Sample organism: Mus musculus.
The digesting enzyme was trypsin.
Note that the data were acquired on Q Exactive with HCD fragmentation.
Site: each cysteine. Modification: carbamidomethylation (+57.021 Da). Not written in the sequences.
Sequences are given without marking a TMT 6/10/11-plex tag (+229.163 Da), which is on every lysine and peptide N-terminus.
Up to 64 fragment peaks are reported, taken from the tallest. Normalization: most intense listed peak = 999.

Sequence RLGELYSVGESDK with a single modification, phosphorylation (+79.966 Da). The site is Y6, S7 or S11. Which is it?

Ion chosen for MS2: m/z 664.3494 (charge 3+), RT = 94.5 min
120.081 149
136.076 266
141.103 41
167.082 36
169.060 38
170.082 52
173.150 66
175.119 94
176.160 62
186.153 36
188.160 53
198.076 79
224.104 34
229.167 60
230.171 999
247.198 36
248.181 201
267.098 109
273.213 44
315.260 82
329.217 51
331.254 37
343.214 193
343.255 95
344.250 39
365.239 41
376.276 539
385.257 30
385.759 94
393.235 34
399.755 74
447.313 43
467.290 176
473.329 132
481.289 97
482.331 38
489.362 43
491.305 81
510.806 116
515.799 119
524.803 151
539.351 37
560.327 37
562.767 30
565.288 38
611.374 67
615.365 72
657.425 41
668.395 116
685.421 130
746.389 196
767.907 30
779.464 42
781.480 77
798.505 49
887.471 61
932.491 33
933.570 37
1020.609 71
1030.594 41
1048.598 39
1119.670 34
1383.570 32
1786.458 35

The modification is on S11: RLGELYSVGES(ph)DK. There is a fit between b7++ at 524.803 and b7 at 1048.598 and S11, and none between b7++ at 524.803 and b7 at 1048.598 and S7. Agreement with b6++ at 481.289, b7++ at 524.803 and b7 at 1048.598 is found for S11 but not for Y6.

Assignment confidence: confident, 98%
Ion assignments:
ion	m/z
immonium Y	136.08
whole tag	230.17
b4++	343.21
y1	376.28
b5++	399.76
b6++	481.29
b2-NH3	482.33
y2	491.31
b7-H2O++	515.80
b7++	524.80
b3-NH3	539.35
y3-H3PO4	560.33
a4	657.43
b4-NH3	668.40
b4	685.42
y5-H3PO4	746.39
b5-NH3	781.48
b5	798.51
y7-H3PO4	932.49
a7	1020.61
b7-H2O	1030.59
b7	1048.60